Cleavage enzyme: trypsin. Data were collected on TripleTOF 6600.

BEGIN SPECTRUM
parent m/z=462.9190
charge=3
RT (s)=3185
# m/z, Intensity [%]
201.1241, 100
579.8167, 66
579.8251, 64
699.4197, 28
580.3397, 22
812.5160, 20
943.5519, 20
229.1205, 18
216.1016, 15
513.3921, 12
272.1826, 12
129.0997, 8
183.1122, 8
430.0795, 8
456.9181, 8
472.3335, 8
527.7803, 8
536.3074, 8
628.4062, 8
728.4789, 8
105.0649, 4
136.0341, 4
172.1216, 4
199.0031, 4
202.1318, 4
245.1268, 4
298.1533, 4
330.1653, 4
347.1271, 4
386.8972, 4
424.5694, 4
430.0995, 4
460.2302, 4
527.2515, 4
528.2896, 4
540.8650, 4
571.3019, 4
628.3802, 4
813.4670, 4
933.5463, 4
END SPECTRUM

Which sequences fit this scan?
DLSQMIADLKPR, probability 99%

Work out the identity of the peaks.
* 201.1241 = a2
* 579.8167 = y10^2
* 699.4197 = y6
* 812.5160 = y7
* 943.5519 = y8
* 229.1205 = b2
* 216.1016 = internal-SQ
* 272.1826 = y2
* 456.9181 = parent-18^3
* 527.7803 = y9-17^2
* 536.3074 = y9^2
* 460.2302 = internal-LSQM
* 528.2896 = y9-17^2 isotope
* 571.3019 = y10-17^2
* 628.3802 = y5

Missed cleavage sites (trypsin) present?
There are none.